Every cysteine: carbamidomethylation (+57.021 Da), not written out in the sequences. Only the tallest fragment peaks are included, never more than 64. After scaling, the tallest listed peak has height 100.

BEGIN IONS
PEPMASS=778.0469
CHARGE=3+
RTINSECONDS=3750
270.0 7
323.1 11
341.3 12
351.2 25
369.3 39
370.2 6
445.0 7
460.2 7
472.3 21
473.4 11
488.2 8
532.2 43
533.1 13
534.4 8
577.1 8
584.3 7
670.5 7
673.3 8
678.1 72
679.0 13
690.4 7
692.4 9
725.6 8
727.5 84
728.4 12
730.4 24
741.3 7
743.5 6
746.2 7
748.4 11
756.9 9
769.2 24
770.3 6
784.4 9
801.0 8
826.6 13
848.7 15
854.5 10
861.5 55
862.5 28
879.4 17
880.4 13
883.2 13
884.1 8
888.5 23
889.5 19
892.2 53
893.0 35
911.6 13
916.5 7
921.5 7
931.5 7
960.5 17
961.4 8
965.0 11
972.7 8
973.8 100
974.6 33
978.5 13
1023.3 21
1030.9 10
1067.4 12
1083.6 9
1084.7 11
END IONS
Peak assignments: 973.8 -> y17^2 | 727.5 -> y13^2 | 678.1 -> y12^2 | 861.5 -> b8-18 | 892.2 -> y16^2 | 532.2 -> b5-18 | 369.3 -> b4-18 | 862.5 -> b8-18 M+1 | 888.5 -> y8 | 1023.3 -> y18^2 | 879.4 -> b8 | 960.5 -> b9-18 | 848.7 -> y15^2 | 533.1 -> b5-18 M+1 | 978.5 -> b9 | 1084.7 -> b20-18^2 | 784.4 -> y14^2 | 692.4 -> y6 | 961.4 -> b9-18 M+1 | 370.2 -> b4-18 M+1
Shortlist:
- EASVYSEIVPHTMPVDDMLAK - 99%
Modifications: none
Formula: C102H162N24O34S2
Monoisotopic mass: 2331.1127 Da
Backbone bonds with an ion: 9 of 20
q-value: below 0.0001
Protein's organism: Cutibacterium granulosum
Order not fixed by the main ion series: E1-S3, P10-M13, P14-V15, D16-K21

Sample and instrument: The sample is from Cutibacterium granulosum DSM 20700. The protease here was trypsin. Peptides were fragmented with CID and the spectra were recorded on Orbitrap Fusion Lumos. MS2 resolution: low (0.5 m/z tolerance).